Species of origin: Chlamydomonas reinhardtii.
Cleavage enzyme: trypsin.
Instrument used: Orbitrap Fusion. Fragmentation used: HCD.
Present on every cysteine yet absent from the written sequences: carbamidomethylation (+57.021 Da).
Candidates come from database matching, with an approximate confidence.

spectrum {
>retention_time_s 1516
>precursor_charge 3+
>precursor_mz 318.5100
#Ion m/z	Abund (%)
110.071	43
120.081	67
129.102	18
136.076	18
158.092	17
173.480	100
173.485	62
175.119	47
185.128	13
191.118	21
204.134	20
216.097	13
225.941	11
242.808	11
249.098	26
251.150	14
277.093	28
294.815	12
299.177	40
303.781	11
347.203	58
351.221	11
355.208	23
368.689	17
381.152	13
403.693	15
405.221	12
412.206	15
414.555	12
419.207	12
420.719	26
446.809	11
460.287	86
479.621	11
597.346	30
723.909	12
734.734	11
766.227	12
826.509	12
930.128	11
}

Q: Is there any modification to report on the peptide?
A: No modification to report.

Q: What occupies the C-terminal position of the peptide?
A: Arginine, symbol R.

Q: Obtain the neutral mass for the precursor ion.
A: Computed: 952.508 Da. Method: (m/z − 1.00728) × 3.

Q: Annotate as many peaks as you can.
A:
mz,ion
175.119,y1
347.203,y3
460.287,y4
597.346,y5
299.177,y5 2+
420.719,y7 2+
158.092,y1-NH3
412.206,y7-NH3 2+
381.152,internal NEH
110.071,immonium H

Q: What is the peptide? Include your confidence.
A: LNEHLATR
ID confidence: firm